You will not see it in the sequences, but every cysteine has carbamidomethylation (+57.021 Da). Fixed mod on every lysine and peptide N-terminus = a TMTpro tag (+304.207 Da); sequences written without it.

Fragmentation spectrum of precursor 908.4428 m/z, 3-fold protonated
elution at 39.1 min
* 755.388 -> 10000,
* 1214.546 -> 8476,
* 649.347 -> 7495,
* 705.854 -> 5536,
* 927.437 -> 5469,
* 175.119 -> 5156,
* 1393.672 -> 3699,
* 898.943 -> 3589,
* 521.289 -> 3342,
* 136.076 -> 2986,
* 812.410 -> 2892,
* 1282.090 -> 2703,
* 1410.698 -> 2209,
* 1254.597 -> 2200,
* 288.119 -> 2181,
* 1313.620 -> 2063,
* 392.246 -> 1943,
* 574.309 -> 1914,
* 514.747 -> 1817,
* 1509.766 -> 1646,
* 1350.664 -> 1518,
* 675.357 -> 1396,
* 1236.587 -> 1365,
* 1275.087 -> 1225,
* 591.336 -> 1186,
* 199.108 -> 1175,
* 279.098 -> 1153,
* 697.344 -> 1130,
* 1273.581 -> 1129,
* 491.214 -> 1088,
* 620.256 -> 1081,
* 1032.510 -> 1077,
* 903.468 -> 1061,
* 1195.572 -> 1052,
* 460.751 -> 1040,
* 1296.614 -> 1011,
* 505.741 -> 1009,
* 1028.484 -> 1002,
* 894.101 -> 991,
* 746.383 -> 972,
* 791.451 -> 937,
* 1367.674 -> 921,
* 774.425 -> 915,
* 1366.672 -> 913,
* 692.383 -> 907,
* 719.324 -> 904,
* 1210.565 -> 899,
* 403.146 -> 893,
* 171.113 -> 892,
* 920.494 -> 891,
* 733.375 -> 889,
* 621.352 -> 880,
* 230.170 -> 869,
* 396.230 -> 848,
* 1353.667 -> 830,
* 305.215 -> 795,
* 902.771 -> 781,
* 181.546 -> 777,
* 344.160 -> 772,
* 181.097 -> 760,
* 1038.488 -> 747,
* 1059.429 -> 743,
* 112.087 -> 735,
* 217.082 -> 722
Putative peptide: SEQYDTADVPTYEEVTPYRR [secure, 99%]
Chemical formula: C113[13C]7H180N28[15N]2O42; Monoisotopic mass: 2722.3047 Da; Error: +0.7 ppm; Intensity explained: 79%; Cleavages seen: 13 of 19; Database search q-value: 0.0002; Species: Mus musculus
Ions assigned: 755.388 y12^2, 1214.546 b8, 649.347 b3, 705.854 y11^2, 927.437 b5, 175.119 y1, 1393.672 y11-NH3, 898.943 y15^2, 521.289 b2, 136.076 Y immonium, 812.410 b4, 288.119 int DTA, 1313.620 b9, 392.246 b1, 574.309 y4-NH3, 1509.766 y12, 675.357 y5-NH3, 591.336 y4, 199.108 int PT, 279.098 int YD, 697.344 y11-NH3^2, 491.214 int PTYE, 620.256 int PTYEE, 1032.510 y8-NH3, 903.468 y7-NH3, 1195.572 y9-NH3, 460.751 y7^2, 1028.484 b6, 746.383 y12-H2O^2, 791.451 y6, 774.425 y6-NH3, 692.383 y5, 719.324 int PTYEEV, 403.146 int DTAD, 171.113 int PT-CO, 920.494 y7, 621.352 a3, 396.230 y6^2, 305.215 tag ion, 902.771 precursor-NH3^3, 181.097 int PT-H2O, 112.087 R-NH3 immonium, 217.082 int DT

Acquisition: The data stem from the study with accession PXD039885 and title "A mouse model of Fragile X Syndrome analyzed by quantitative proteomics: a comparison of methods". The origin of the sample is Mus musculus. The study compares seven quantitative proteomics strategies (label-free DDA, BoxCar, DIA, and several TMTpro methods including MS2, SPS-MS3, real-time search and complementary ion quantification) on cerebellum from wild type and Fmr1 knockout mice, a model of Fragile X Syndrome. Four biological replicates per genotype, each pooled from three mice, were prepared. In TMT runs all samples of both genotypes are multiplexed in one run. Experimental condition: material: cerebellum; tmt mix: wild type and Fmr1 knockout. Proteins were cut into peptides with trypsin. Spectra from Orbitrap Eclipse, fragmentation method HCD.